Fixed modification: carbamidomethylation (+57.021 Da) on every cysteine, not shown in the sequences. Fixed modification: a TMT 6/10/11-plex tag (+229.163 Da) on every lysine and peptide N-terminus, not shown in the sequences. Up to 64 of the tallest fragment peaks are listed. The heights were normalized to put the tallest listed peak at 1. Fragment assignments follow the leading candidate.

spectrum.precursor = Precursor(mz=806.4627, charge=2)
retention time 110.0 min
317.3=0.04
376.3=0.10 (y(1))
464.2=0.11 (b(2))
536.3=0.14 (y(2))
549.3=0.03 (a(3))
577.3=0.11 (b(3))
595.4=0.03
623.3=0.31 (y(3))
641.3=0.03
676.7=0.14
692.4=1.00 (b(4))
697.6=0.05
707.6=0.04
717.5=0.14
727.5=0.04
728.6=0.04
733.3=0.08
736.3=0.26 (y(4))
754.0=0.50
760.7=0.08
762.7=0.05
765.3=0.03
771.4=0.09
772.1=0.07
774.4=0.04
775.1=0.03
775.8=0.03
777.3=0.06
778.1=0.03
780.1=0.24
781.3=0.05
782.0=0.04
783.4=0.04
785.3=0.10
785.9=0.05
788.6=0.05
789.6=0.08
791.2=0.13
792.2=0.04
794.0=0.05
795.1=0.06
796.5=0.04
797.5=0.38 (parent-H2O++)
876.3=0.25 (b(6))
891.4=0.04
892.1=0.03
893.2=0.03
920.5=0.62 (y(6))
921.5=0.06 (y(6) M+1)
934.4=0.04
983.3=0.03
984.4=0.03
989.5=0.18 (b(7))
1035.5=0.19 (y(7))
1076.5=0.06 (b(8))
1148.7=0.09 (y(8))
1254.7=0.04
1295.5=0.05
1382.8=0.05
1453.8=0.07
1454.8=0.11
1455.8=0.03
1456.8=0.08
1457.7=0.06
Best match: SFLDLALSCK
Assignment confidence: 99%
Modifications: only the fixed ones
Elemental formula: C67[13C]8H124N14[15N]2O20S
Calculated mass: 1610.9108 Da
Error: +0.1 ppm
Cleavages seen: 7 of 9
Protein: Phospholipid-transporting ATPase IB (Atp8a2, P98200)
Organism: Mus musculus
Measured neutral mass: 1610.911 Da
Residues the ladder does not order: S1-F2, L5-A6

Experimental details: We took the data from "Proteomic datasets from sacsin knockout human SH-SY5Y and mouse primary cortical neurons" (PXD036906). Material from Mus musculus was analysed. The proteins underwent trypsin digestion. Fragmentation was carried out by CID. The fragment scans are low resolution (about ±0.5 m/z).